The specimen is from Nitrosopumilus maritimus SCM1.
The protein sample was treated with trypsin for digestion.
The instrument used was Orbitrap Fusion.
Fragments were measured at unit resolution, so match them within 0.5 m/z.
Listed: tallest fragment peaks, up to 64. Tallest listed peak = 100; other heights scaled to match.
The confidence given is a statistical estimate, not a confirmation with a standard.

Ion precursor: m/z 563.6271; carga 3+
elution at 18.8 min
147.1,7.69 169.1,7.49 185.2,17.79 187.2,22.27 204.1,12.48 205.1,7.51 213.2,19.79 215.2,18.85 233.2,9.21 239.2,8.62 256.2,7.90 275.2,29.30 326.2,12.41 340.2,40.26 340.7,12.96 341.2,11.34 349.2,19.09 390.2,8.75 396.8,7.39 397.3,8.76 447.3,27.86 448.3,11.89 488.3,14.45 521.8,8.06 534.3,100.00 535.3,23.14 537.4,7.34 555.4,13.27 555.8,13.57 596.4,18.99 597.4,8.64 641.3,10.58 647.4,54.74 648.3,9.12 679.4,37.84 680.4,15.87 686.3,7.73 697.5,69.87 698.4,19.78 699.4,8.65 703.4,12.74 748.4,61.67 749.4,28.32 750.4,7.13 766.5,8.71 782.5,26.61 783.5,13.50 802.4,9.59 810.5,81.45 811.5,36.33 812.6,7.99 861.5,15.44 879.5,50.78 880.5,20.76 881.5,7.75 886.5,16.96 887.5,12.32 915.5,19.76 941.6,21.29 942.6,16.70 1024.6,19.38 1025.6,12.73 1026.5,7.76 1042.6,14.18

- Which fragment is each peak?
  m/z 147.1: y1
m/z 204.1: y2
m/z 275.2: y3
m/z 390.2: y4
m/z 447.3: y5
m/z 534.3: y6
m/z 647.4: y7
m/z 748.4: y8
m/z 879.5: y9
m/z 256.2: b2
m/z 596.4: b5
m/z 697.5: b6
m/z 349.2: b6²⁺
m/z 810.5: b7
m/z 941.6: b8
m/z 1042.6: b9
m/z 521.8: b9²⁺
m/z 187.2: y2-NH3
m/z 861.5: y9-H2O
m/z 239.2: b2-NH3
m/z 679.4: b6-H2O
m/z 1024.6: b9-H2O
m/z 782.5: a7
m/z 535.3: y6 M+1
m/z 597.4: b5 M+1
m/z 648.3: y7 M+1
m/z 698.4: b6 M+1
m/z 749.4: y8 M+1
m/z 811.5: b7 M+1
m/z 880.5: y9 M+1
m/z 1025.6: b9-H2O M+1

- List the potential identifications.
    VRPNETIMTISGDAGK | 0.99

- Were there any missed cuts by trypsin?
  Missed cleavages: none.